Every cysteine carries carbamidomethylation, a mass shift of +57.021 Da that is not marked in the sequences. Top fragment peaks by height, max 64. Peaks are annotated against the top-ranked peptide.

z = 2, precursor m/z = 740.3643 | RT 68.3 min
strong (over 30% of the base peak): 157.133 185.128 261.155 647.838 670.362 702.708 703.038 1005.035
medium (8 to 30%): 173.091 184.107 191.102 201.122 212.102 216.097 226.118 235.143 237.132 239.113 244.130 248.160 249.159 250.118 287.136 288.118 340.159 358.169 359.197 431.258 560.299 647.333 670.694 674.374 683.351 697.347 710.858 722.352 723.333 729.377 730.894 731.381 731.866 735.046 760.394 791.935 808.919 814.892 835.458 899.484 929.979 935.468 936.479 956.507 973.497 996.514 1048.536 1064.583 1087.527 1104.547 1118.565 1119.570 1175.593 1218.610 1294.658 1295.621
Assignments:
| m/z | ion |
|---|---|
| 157.133 | a2 |
| 173.091 | y2-H2O |
| 185.128 | b2 |
| 191.102 | y2 |
| 287.136 | y3-H2O |
| 288.118 | y3-NH3 |
| 358.169 | y4-H2O |
| 674.374 | b6 |
| 731.866 | precursor-NH3++ |
| 973.497 | b9 |
| 1087.527 | b10-NH3 |
| 1104.547 | b10 |
| 1175.593 | b11 |
| 1295.621 | y12 |
Best candidate: ALVDKFNQGMANTA
Match confidence: 85%
Runners-up: n/a
Modified residues: none
Molecular formula: C63H102N18O21S
Error: -3.2 ppm
Intensity explained: 22%
Termini: one end was not made by the enzyme
Residues whose order the peaks leave open: A1-L2, V3-F6, N7-G9, T13-A14

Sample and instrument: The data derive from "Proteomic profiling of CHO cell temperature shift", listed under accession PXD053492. The sample was obtained from Cricetulus griseus. Digested with trypsin. Peptides were fragmented with HCD and the spectra were recorded on Orbitrap Eclipse.